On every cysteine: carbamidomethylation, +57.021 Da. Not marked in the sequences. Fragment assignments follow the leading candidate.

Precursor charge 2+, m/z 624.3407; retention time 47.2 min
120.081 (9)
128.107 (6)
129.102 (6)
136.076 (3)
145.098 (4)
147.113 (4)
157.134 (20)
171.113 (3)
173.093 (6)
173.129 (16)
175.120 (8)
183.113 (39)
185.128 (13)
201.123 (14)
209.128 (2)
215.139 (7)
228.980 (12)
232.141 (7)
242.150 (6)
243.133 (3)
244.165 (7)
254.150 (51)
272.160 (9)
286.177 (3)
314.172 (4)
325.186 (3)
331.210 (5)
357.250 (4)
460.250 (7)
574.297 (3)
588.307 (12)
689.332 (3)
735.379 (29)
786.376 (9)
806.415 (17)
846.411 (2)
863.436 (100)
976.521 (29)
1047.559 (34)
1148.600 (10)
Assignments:
y1 +R	175.120
y2 +G	232.141
y3 +V	331.210
y4 +E	460.250
y5 +Q	588.307
y6 +F	735.379
y7 +A	806.415
y8 +G	863.436
y9 +L	976.521
y10 +A	1047.559
y11 +T	1148.600
b2 +VT	201.123
b3 +A	272.160
y8-NH3	846.411
b2-H2O	183.113
b3-H2O	254.150
a2	173.129
a3	244.165
int(TA-CO)	145.098
int(AL-CO)	157.134
int(LG)	171.113
int(TA)	173.093
int(AL)	185.128
int(ALG)	242.150
int(TAL)	286.177
Imm-F	120.081
Best hit: VTALGAFQEVGR (prob. 99%)
Mods: none | Elemental formula: C55H90N16O17 | Explained intensity: 87% | Backbone bonds with an ion: 11 of 11 | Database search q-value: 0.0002 | Precursor neutral mass: 1246.667 Da | Order taken from the database: none

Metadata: Sample conditions: organism: Metallosphaera javensis and Candidatus Micrarchaeota ARM-1; material: whole cells; treatment: co-culture with symbiont ARM-1. The protein sample was treated with trypsin for digestion. Fragmentation by HCD; spectra measured on Orbitrap Exploris 480.